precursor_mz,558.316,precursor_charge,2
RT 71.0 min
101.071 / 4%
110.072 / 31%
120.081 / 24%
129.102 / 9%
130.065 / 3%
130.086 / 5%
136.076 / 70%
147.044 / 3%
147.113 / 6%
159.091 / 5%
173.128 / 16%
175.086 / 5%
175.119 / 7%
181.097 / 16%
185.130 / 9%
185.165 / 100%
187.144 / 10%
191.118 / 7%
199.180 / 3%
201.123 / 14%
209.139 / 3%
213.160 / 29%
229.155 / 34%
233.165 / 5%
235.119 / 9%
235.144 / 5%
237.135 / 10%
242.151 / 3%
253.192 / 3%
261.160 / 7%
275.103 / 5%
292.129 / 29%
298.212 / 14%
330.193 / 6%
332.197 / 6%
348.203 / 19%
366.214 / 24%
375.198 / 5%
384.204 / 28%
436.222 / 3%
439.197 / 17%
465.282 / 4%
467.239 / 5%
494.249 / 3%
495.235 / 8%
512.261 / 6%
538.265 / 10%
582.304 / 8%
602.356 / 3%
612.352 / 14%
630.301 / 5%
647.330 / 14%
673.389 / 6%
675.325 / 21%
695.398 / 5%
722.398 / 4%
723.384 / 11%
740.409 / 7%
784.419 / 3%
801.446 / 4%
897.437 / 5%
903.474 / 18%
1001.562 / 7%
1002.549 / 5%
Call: LVYQFVHPI (confidence 99%)
Molecular formula: C56H82N12O12; Monoisotopic mass: 1114.6175 Da; Intensity explained: 64%; Backbone bonds with an ion: 7 of 8; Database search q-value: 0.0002; Source protein: SAM pointed domain-containing Ets transcription factor (SPDEF, O95238); Location: 327-335; Protein's organism: Homo sapiens
Matched peaks: imm. Q (101.071) | imm. H (110.072) | imm. F (120.081) | imm. Y (136.076) | a2 (185.165) | internal-VH-28 (209.139) | b2 (213.160) | y2 (229.155) | internal-HP (235.119) | internal-VH (237.135) | internal-YQ (292.129) | y3-18 (348.203) | y3 (366.214) | internal-FVH (384.204) | internal-YQF (439.197) | y4 (465.282) | internal-QFVH (512.261) | internal-VYQF (538.265) | y5 (612.352) | y6-17 (723.384) | y6 (740.409) | y7 (903.474) | y8 (1002.549)

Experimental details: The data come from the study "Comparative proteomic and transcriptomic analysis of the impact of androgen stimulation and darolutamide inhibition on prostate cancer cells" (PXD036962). Taxon: Homo sapiens. Sample conditions: strain: VCaP; material: prostate cancer cell line. Digestion enzyme: trypsin. Acquisition details: instrument Q Exactive Plus, fragmentation HCD.